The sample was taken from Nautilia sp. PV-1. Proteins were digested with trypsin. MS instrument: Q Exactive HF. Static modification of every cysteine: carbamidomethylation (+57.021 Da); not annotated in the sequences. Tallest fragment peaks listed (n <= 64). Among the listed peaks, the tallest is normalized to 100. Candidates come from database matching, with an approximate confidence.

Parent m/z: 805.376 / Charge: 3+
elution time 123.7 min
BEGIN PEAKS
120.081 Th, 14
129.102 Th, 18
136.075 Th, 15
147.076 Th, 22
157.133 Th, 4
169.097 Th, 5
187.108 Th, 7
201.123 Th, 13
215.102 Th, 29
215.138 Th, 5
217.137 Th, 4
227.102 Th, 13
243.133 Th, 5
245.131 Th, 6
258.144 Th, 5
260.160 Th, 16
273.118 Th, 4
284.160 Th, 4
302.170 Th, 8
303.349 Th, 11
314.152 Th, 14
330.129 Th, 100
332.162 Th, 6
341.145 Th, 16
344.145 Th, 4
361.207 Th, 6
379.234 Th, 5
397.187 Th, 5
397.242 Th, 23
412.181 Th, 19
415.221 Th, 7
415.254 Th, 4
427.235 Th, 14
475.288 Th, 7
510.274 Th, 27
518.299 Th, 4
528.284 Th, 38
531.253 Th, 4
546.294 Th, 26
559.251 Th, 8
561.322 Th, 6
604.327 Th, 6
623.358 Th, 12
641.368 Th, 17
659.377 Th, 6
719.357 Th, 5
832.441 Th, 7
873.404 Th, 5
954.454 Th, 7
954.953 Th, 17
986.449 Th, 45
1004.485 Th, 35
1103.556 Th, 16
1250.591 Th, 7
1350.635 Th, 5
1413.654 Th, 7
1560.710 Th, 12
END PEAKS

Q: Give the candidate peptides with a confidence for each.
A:
* VDDLPENAFYM[+15.9949]VGDLDEAKEK | 0.99

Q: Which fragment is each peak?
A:
ion	m/z
y4	475.288
y5	604.327
y6	719.357
y7	832.441
y9	1004.485
y10	1103.556
y11	1250.591
y12	1413.654
y13	1560.710
y15 2+	873.404
y17 2+	986.449
b2	215.102
b3	330.129
y1-H2O	129.102
y2-H2O	258.144
y17-CH4SO 2+	954.454
a2	187.108
PE internal	227.102
PEN internal	341.145
DDL internal	344.145
PENA internal	412.181
PENAF internal	559.251
imm(F)	120.081
imm(Y)	136.075

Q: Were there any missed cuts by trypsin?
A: Yes; the enzyme missed 1, after K19.

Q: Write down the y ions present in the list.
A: y4, y5, y6, y7, y9, y10, y11, y12, y13, y15 and y17.

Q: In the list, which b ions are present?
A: b2 and b3.